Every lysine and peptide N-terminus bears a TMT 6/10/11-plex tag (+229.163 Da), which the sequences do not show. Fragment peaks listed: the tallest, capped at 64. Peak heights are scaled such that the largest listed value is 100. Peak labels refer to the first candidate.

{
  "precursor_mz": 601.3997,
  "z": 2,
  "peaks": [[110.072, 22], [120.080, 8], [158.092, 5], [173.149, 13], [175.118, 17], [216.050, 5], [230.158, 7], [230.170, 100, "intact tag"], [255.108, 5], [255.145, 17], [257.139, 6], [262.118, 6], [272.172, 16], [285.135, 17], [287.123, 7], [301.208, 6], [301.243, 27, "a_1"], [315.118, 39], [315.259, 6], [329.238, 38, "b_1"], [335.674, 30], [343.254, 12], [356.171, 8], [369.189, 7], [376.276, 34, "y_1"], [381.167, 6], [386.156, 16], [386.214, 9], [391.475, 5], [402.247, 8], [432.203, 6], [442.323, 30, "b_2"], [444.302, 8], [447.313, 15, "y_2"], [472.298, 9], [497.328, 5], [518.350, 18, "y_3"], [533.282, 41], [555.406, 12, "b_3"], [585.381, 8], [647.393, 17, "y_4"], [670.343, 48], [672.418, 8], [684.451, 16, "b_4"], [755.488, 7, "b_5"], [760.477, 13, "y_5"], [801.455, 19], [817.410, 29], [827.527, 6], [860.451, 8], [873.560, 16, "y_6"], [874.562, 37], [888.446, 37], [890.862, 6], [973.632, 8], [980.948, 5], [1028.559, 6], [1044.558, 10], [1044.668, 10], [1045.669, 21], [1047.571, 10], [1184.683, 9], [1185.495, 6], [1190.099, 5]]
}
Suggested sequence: VLIEAAK (prob. 0.80); VLLEAAK (prob. 0.20)

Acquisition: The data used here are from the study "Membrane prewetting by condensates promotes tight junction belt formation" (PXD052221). The specimen is from Canis lupus familiaris. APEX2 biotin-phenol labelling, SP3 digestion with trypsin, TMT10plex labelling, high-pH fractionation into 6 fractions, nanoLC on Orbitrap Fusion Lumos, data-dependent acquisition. Sample conditions: strain: MDCK-II. Protein cleavage by trypsin. MS/MS acquired on Orbitrap Fusion Lumos.